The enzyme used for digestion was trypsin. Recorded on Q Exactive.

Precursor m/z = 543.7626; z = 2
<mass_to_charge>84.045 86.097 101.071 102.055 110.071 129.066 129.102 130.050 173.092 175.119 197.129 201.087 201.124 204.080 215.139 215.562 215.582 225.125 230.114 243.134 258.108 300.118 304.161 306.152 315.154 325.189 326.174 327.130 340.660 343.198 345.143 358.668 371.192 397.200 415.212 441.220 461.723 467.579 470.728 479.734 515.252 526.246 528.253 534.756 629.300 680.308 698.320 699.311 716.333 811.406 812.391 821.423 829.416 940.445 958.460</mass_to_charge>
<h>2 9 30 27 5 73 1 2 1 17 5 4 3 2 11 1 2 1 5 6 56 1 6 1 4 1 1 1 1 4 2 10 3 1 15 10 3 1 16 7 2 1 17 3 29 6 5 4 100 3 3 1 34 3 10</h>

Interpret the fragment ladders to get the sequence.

The precursor at m/z 543.7626 with charge 2+ has a neutral mass of 1085.511 Da.

Reading the y ions from the C-terminus, with water plus a proton (19.018) as the start:
y1 175.119: +156.101 = R
y2 304.161: +129.042 = E
y3 441.220: +137.059 = H
y4 528.253: +87.033 = S
y5 629.300: +101.047 = T
y6 716.333: +87.033 = S
y7 829.416: +113.083 = L/I
y8 958.460: +129.044 = E
End of the y ladder to MH+: 128.06 = a gap that could be Q, or A + G

b series, read from the N-terminus, beginning at a proton (1.007):
b 129.066: +128.059 = a gap that could be Q, or A + G
b 258.108: +129.042 = E
b 371.192: +113.084 = L/I

Partial sequence: [gap 128.059]ELSTSHER. L stands for leucine or isoleucine, which have the same mass.

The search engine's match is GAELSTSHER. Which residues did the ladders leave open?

The gap of 128.059 is GA, calculated 128.059.
Peptide mass: 1085.510 Da (calculated).

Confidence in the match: confident, 99%
Peaks accounted for:
84.045,E-H2O immonium
86.097,L/I immonium
101.071,a2+
102.055,E immonium
110.071,H immonium
129.066,b2+
173.092,int AE-CO
175.119,y1+
201.087,int AE
201.124,int LS
215.139,int EL-CO
225.125,int EL-H2O
230.114,a3+
243.134,int EL
258.108,b3+
304.161,y2+
306.152,y5-H2O++
315.154,y5++
343.198,a4+
358.668,y6++
371.192,b4+
415.212,y7++
441.220,y3+
470.728,y8-H2O++
479.734,y8++
515.252,y9++
528.253,y4+
534.756,parent-H2O++
629.300,y5+
698.320,y6-H2O+
699.311,y6-NH3+
716.333,y6+
811.406,y7-H2O+
812.391,y7-NH3+
829.416,y7+
940.445,y8-H2O+
958.460,y8+